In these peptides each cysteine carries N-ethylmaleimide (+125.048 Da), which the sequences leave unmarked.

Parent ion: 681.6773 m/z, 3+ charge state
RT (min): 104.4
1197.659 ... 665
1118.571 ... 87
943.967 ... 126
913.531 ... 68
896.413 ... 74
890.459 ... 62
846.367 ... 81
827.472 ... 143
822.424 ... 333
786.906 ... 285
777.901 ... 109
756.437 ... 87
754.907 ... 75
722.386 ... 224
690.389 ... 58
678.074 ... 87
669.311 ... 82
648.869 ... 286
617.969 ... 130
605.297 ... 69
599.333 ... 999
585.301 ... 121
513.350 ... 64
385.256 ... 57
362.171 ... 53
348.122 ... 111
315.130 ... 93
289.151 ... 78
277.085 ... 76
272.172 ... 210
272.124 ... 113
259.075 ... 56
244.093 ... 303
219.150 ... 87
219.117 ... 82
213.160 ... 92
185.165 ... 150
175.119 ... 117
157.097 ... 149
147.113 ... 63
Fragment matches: 175.119 is y1 | 272.172 is y2 | 385.256 is y3 | 513.350 is y4 | 756.437 is y6 | 827.472 is y7 | 1197.659 is y11 | 599.333 is y11++ | 648.869 is y12++ | 722.386 is y13++ | 786.906 is y14++ | 822.424 is y15++ | 943.967 is y17++ | 157.097 is b2 | 272.124 is b3 | 846.367 is b8 | 690.389 is y13-CH4SO++ | 754.907 is y14-CH4SO++ | 777.901 is y14-H2O++ | 244.093 is internal DQ | 259.075 is internal EM[Oxidation]-H2O | 277.085 is internal EM[Oxidation] | 315.130 is internal DQA | 348.122 is internal AEM[Oxidation]
Interpretation: GVDQAEM[Oxidation]VPSSVANEKIPR - 0.99
Molecular formula: C85H143N25O31S
Monoisotopic mass: 2042.0103 Da
Protein match: Heterochromatin protein 1 (Su(var)205, P05205)
Protein positions: 170-188
Organism: Drosophila melanogaster
Neutral mass: 2042.010 Da
Residues whose order the peaks leave open: G1-V2, P9-V12, N14-E15

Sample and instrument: Sample source (organism): Drosophila melanogaster. Conditions of this sample: strain: S2R+; material: cells; genotype: control knockdown (lacZ dsRNA). For digestion, trypsin was used. Acquisition details: instrument Q Exactive Plus, fragmentation HCD.